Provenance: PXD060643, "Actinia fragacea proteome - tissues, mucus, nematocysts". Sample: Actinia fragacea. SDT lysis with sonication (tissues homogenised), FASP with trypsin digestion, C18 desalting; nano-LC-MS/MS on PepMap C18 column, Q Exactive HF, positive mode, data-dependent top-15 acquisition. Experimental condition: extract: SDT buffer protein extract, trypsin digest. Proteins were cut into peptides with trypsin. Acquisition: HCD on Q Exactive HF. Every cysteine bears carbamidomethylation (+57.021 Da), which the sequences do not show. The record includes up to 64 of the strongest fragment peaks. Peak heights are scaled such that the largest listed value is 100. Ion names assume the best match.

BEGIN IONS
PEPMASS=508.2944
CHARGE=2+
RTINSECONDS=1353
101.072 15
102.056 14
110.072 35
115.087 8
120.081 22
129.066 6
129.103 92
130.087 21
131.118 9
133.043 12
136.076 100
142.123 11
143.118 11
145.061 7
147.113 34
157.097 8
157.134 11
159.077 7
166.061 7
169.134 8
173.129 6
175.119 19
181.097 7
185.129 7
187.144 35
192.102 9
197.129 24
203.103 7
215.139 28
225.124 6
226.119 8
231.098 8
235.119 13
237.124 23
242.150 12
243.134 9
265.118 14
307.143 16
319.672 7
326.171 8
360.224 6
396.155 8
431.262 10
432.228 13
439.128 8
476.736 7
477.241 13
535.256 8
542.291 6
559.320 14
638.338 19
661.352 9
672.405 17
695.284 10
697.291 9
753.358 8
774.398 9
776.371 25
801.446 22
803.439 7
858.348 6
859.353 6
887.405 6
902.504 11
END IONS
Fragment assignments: y1 147.113 | y3 360.224 | y4 431.262 | y5 559.320 | y6 672.405 | y7 801.446 | y8 902.504 | b2 215.139 | y1-H2O 129.103 | y1-NH3 130.087 | y5-NH3 542.291 | b2-H2O 197.129 | b3-H2O 326.171 | a2 187.144 | immonium Q 101.072 | immonium E 102.056
Best match: LTEIQANVK [almost certain]
Chemical formula: C44H78N12O15 | Calculated monoisotopic mass: 1014.5710 Da | Precursor error: +3.2 ppm | Matched intensity: 37% | Bonds covered: 7 of 8 | Protein: Centrosomal protein of 135 kDa-like isoform X1 (LOC116297588, A0A6P8I9B5) | Position in protein: 568-576 | Precursor neutral mass: 1014.574 Da | Cleavage: one end was not made by the enzyme | Residues whose order the peaks leave open: N7-V8